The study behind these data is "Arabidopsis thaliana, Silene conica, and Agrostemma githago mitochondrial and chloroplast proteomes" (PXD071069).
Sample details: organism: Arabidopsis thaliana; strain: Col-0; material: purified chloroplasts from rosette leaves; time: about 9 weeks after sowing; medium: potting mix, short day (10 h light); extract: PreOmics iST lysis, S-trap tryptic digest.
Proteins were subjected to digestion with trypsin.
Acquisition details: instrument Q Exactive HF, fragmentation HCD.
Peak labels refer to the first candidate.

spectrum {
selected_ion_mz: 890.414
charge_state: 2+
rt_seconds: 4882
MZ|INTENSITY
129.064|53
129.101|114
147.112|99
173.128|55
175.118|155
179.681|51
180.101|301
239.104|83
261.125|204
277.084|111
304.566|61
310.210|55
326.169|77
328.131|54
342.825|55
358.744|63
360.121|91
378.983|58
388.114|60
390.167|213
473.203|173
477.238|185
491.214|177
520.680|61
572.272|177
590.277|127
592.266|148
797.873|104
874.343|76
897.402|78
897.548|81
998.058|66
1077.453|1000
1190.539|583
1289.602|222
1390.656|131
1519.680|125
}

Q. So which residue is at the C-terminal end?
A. Residue: arginine (R).

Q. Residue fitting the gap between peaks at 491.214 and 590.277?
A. The difference is 99.063, which corresponds to valine (V), residue mass 99.068.

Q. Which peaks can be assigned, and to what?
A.
y1 +R	175.12
y4 +TNS	477.24
y5 +D	592.27
y9	1077.45
y10 +I	1190.54
y11 +V	1289.60
y12 +T	1390.66
y13 +E	1519.68
b2 +LM[+15.9949]	261.13
b3 +E	390.17
b4 +T	491.21
b5 +V	590.28
y8-NH3	874.34
b3-CH4SO	326.17
b4-H2O	473.20
b5-H2O	572.27
M[+15.9949]E internal	277.08

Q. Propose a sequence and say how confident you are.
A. LM[+15.9949]ETVIWPSDDTNSR
Confidence: 99%

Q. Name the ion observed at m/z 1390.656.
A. The peak at m/z 1390.656 is assigned to y12, which represents the last 12 residues (TVIWPSDDTNSR), charge 1+.

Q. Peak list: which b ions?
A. b2, b3, b4 and b5.

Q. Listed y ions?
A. y1, y4, y5, y9, y10, y11, y12 and y13.

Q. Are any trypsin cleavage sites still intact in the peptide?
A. Zero.